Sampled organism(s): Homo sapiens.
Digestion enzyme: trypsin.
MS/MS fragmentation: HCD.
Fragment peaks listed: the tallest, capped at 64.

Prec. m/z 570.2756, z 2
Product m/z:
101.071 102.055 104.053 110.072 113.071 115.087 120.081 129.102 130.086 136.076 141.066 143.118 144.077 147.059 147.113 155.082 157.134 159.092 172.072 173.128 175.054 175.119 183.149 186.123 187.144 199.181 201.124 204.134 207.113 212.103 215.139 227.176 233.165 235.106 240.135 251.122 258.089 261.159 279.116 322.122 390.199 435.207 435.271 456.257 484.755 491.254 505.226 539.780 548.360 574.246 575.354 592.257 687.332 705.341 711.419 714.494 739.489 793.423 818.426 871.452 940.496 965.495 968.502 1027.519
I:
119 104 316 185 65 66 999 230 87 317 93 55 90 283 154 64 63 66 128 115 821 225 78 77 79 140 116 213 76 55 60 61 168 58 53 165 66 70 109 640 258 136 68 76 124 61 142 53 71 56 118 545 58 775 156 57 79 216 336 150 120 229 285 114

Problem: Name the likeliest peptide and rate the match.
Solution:
  [Carbamyl]-MFILSDGEGK	very high

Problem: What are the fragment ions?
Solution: immonium F 120.081 | b1 175.054 | y7 705.341 | b2 322.122 | y6 592.257 | y8 818.426 | immonium M 104.053 | a1 147.059 | y4 390.199 | y1-H2O 129.102 | y9 965.495 | y2 204.134 | internal FI-CO 233.165 | y1 147.113 | y5 505.226 | internal IL-CO 199.181 | b3 435.207 | internal LS 201.124 | internal LS-CO 173.128 | immonium E 102.055 | y1-NH3 130.086 | y2-H2O 186.123 | internal FI 261.159 | internal IL 227.176 | y7-H2O 687.332 | y6-H2O 574.246

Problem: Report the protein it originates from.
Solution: Replication protein A 14 kDa subunit (RPA3, P35244), residues 40 to 49.